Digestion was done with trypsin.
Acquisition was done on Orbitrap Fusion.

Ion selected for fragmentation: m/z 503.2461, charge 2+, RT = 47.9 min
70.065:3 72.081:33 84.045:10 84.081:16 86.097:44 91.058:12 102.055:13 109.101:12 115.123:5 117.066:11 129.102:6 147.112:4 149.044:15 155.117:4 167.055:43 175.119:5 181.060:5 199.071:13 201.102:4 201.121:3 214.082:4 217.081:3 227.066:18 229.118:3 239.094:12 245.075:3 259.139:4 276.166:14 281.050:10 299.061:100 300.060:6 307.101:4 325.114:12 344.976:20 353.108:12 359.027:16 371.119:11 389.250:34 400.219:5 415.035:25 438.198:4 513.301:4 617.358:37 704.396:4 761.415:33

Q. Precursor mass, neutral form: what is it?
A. 1004.478 Da, i.e. (m/z − 1.00728) × 2.

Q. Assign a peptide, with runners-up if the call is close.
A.
1. EDGSIDLTR	very high, 99%

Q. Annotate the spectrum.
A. y1 at 175.119 | y2 at 276.166 | y3 at 389.250 | y5 at 617.358 | y6 at 704.396 | y7 at 761.415 | b2 at 245.075 | y2-NH3 at 259.139 | b2-H2O at 227.066 | b4-H2O at 371.119 | a1 at 102.055 | a2 at 217.081 | imm(E-H2O) at 84.045 | imm(L/I) at 86.097

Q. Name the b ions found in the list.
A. b2.